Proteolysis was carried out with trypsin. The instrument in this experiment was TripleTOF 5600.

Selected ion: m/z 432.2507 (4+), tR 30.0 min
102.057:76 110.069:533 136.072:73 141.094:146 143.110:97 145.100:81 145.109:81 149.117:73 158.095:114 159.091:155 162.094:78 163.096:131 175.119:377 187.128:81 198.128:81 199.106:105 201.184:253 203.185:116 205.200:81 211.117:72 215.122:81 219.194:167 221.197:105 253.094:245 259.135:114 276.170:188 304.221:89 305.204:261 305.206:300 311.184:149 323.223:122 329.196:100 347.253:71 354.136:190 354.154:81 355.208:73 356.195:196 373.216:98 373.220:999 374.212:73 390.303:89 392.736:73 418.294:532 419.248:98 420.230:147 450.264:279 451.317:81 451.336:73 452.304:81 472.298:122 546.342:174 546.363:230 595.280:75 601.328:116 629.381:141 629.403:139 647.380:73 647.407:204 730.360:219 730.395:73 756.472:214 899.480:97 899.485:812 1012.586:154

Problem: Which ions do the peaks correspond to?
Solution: imm. H = 110.069 | y1-NH3 = 158.095 | y1 = 175.119 | internal PT = 199.106 | internal HD = 253.094 | y2 = 276.170 | y3-H2O = 355.208 | y3-NH3 = 356.195 | y3 = 373.220 | a1 = 390.303 | b4²⁺ = 392.736 | b1 = 418.294 | b2 = 546.363 | y5 = 601.328 | b3-H2O = 629.403 | b3 = 647.407 | b5 = 899.485 | b6 = 1012.586

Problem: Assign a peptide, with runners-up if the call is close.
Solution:
#1 [iTRAQ8plex]-LQTHDIIEVPTR: 99%

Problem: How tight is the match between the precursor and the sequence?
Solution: The theoretical value, m/z 432.2505, yields a relative error of +0.5 ppm.